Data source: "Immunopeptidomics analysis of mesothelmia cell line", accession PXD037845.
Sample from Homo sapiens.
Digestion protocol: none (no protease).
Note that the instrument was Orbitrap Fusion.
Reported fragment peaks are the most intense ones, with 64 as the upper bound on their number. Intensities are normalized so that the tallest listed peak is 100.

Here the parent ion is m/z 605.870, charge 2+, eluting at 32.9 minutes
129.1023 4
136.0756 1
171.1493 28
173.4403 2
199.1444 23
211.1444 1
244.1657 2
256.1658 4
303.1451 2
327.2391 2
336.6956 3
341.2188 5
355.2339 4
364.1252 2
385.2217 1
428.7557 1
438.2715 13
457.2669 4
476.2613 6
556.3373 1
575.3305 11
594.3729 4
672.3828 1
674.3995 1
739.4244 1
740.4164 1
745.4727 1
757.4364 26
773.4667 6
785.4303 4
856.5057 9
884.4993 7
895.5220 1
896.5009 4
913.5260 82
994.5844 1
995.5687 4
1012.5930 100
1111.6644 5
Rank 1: VVVGVYRPPPK
Reliability: 99%
Formula: C58H95N15O13; Matched intensity: 89%; Protein: rRNA 2'-O-methyltransferase fibrillarin (FBL, P22087); Residues: 308-318; Observed mass: 1209.725 Da; Order not fixed by the main ion series: P10-K11
Assignments:
129.1023 4 y1-H2O
136.0756 1 Y immonium
171.1493 28 a2
173.4403 2 ?
199.1444 23 b2
211.1444 1 ?
244.1657 2 y2
256.1658 4 int VVG
303.1451 2 ?
327.2391 2 a4
336.6956 3 ?
341.2188 5 y3
355.2339 4 b4
364.1252 2 ?
385.2217 1 ?
428.7557 1 y7++
438.2715 13 y4
457.2669 4 y8++
476.2613 6 int GVYR
556.3373 1 y10++
575.3305 11 ?
594.3729 4 y5
672.3828 1 ?
674.3995 1 ?
739.4244 1 ?
740.4164 1 y6-NH3
745.4727 1 a7
757.4364 26 y6
773.4667 6 b7
785.4303 4 ?
856.5057 9 y7
884.4993 7 ?
895.5220 1 ?
896.5009 4 y8-NH3
913.5260 82 y8
994.5844 1 ?
995.5687 4 y9-NH3
1012.5930 100 y9
1111.6644 5 y10